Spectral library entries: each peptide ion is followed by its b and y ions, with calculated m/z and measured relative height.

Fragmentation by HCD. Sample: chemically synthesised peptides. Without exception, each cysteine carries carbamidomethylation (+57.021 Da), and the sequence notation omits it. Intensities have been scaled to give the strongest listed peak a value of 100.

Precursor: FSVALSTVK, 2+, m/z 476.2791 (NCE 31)
147.113  11 <y1>,
235.108  48 <b2>,
246.181  9 <y2>,
334.176  5 <b3>,
347.229  10 <y3>,
359.229  3 <y7++>,
405.213  3 <b4>,
434.261  26 <y4>,
547.345  39 <y5>,
618.382  100 <y6>,
717.451  82 <y7>,
804.483  61 <y8>

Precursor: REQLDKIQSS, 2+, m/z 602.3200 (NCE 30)
106.050  12 <y1>,
193.082  13 <y2>,
286.151  7 <b2>,
321.140  50 <y3>,
385.711  5 <b6++>,
414.210  14 <b3>,
434.225  6 <y4>,
442.253  24 <b7++>,
506.283  66 <b8++>,
527.294  47 <b4>,
549.799  55 <b9++>,
562.320  16 <y5>,
642.321  94 <b5>,
677.346  7 <y6>,
770.416  67 <b6>,
883.500  100 <b7>,
1011.558  9 <b8>

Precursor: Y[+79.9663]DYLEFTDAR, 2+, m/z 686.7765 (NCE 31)
175.119  16 <y1>,
246.156  43 <y2>,
359.064  24 <b2>,
361.183  9 <y3>,
462.231  18 <y4>,
522.127  24 <b3>,
609.299  67 <y5>,
635.211  3 <b4>,
738.342  100 <y6>,
764.254  3 <b5>,
851.426  55 <y7>,
1014.489  22 <y8>,
1129.516  4 <y9>